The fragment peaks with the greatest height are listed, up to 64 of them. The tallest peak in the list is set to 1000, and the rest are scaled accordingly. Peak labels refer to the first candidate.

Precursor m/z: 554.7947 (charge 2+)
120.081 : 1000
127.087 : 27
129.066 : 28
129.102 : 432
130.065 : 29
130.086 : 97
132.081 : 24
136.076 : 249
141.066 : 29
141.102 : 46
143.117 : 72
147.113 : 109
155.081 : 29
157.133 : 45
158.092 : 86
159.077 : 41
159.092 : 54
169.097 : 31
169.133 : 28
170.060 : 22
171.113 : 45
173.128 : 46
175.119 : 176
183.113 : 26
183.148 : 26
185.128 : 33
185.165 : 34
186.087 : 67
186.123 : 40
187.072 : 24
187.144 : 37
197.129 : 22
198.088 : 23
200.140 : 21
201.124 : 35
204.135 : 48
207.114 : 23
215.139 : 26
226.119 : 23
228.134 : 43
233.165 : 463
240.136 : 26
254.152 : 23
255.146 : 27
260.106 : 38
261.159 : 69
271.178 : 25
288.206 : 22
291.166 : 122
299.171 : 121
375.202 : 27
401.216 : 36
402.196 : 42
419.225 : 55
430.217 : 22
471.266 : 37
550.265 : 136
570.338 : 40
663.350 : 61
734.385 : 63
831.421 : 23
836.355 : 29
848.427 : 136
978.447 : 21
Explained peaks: [(120.081, "imm(F)"), (129.102, "y1-H2O"), (130.086, "y1-NH3"), (147.113, "y1"), (157.133, "int. AI-CO"), (158.092, "int. NA-CO"), (185.128, "int. AI"), (186.087, "int. NA"), (186.123, "y2-H2O"), (200.140, "int. IN-CO"), (204.135, "y2"), (228.134, "int. IN"), (233.165, "a2"), (260.106, "int. MQ"), (261.159, "b2"), (291.166, "y3"), (299.171, "int. INA"), (375.202, "b3"), (401.216, "y4-H2O"), (402.196, "y4-NH3"), (419.225, "y4"), (550.265, "y5"), (663.350, "y6"), (734.385, "y7"), (848.427, "y8")]
Match: FINAIMQSGK, confident, 99%
Modified residues: none | Elemental formula: C49H81N13O14S | Calculated monoisotopic mass: 1107.5747 Da | Precursor error: +0.2 ppm | Intensity explained: 68% | Bond coverage: 8 of 9 | Precursor neutral mass: 1107.575 Da

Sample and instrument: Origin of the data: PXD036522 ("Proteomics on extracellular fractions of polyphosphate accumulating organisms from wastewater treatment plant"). The sample: organism: polyphosphate accumulating organism enrichment (Ca. Accumulibacter, Dechloromonas); material: extracellular polymeric substances of enrichment biomass; treatment: 13C-acetate labelling; medium: mineral medium with acetate and yeast extract; setting: anaerobic-aerobic sequencing batch reactor, end of aerobic phase; extract: alkaline EPS extraction (0.1 M NaOH, 80 °C). The digesting enzyme was trypsin. Run on Q Exactive, fragmented with HCD.